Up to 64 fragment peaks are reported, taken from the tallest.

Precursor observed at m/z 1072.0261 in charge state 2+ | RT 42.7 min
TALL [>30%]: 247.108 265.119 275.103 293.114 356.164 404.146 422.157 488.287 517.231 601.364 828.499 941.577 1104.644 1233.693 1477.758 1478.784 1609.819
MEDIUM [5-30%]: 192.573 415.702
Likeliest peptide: EYELMDEEYLNIINNIK, probability 0.90
PTMs: none
Theoretical neutral mass: 2142.0191 Da
Backbone bonds with an ion: 9 of 16
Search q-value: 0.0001
Residues whose order the peaks leave open: E1-Y2, L4-M5, D6-E7, N11-I12, N14-K17
Ion assignments: 265.119 [a2], 275.103 [b2-H2O], 293.114 [b2], 404.146 [b3-H2O], 422.157 [b3], 488.287 [y4], 517.231 [b4-H2O], 601.364 [y5], 828.499 [y7], 941.577 [y8], 1104.644 [y9], 1233.693 [y10], 1477.758 [y12]

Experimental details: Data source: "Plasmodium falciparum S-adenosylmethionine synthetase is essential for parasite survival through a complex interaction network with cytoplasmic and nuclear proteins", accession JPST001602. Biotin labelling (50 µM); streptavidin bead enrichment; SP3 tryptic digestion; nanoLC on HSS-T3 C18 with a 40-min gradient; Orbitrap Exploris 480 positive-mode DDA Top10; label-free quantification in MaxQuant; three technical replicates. The sample: organism: Plasmodium falciparum; strain: NF54; extract: streptavidin pull-down of biotinylated proteins; method: nanoLC-MS/MS Orbitrap Exploris 480 DDA positive mode. Digestion of the proteins employed trypsin. The experiment used HCD for fragmentation.